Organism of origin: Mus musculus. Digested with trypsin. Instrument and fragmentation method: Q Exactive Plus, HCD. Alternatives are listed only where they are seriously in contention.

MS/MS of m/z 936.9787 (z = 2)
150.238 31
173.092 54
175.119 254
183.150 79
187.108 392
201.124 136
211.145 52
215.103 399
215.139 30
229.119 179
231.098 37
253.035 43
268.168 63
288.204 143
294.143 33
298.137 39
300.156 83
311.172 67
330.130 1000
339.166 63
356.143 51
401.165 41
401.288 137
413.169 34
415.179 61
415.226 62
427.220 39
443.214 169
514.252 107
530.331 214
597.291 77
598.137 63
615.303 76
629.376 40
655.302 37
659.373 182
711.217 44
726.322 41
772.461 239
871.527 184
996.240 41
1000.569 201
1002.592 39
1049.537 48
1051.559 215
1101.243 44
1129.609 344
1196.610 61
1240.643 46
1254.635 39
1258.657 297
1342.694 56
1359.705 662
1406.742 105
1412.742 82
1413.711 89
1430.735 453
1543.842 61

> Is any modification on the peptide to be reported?
No, none.

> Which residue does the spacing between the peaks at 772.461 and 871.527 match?
The spacing of 99.066 matches valine (V), whose residue mass is 99.068.

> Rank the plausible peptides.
{"DVDLATEEEVLEELLR": 0.99}

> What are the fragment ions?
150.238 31 [none]
173.092 54 [int(AT)]
175.119 254 [y_1]
183.150 79 [none]
187.108 392 [a_2]
201.124 136 [int(DL-28)]
211.145 52 [none]
215.103 399 [b_2]
215.139 30 [none]
229.119 179 [int(DL)]
231.098 37 [int(TE)]
253.035 43 [none]
268.168 63 [none]
288.204 143 [y_2]
294.143 33 [none]
298.137 39 [none]
300.156 83 [int(DLA)]
311.172 67 [none]
330.130 1000 [b_3]
339.166 63 [none]
356.143 51 [none]
401.165 41 [none]
401.288 137 [y_3]
413.169 34 [none]
415.179 61 [none]
415.226 62 [none]
427.220 39 [none]
443.214 169 [b_4]
514.252 107 [b_5]
530.331 214 [y_4]
597.291 77 [b_6-18]
598.137 63 [none]
615.303 76 [b_6]
629.376 40 [none]
655.302 37 [none]
659.373 182 [y_5]
711.217 44 [none]
726.322 41 [none]
772.461 239 [y_6]
871.527 184 [y_7]
996.240 41 [none]
1000.569 201 [y_8]
1002.592 39 [none]
1049.537 48 [none]
1051.559 215 [none]
1101.243 44 [none]
1129.609 344 [y_9]
1196.610 61 [none]
1240.643 46 [y_10-18]
1254.635 39 [none]
1258.657 297 [y_10]
1342.694 56 [none]
1359.705 662 [y_11]
1406.742 105 [none]
1412.742 82 [y_12-18]
1413.711 89 [y_12-17]
1430.735 453 [y_12]
1543.842 61 [none]